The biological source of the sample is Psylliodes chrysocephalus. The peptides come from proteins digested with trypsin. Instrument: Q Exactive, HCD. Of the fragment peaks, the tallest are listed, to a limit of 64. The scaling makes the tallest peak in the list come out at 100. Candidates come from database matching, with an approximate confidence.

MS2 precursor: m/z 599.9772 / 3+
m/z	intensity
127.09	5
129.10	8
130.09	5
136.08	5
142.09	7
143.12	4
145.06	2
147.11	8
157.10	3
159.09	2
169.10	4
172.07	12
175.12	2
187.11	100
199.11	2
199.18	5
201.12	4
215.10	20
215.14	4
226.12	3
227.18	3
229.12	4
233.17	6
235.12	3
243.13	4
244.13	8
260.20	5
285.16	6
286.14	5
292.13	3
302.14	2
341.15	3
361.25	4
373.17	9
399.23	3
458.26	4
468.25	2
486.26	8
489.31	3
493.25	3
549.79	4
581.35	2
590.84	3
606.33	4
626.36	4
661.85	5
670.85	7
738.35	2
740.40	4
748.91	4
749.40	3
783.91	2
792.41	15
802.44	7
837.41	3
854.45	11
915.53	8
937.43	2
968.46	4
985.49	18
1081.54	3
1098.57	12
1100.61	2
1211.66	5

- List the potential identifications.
  DVSGVELLMNNHQTLK [0.99]

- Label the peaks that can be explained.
  y1-H2O 129.10
y1-NH3 130.09
SG internal 145.06
y1 147.11
GV internal 157.10
a2 187.11
LL-CO internal 199.18
VE-CO internal 201.12
b2 215.10
TL internal 215.14
VSG-H2O internal 226.12
LL internal 227.18
VE internal 229.12
EL internal 243.13
VSG internal 244.13
y2 260.20
GVE internal 286.14
b3 302.14
b4-H2O 341.15
y3 361.25
SGVE internal 373.17
y4 489.31
y8(2+) 493.25
y9(2+) 549.79
y10(2+) 606.33
y5 626.36
y11-H2O(2+) 661.85
y11(2+) 670.85
y6 740.40
y14(2+) 792.41
y7-NH3 837.41
y7 854.45
y8-NH3 968.46
y8 985.49
y9-NH3 1081.54
y9 1098.57
y10 1211.66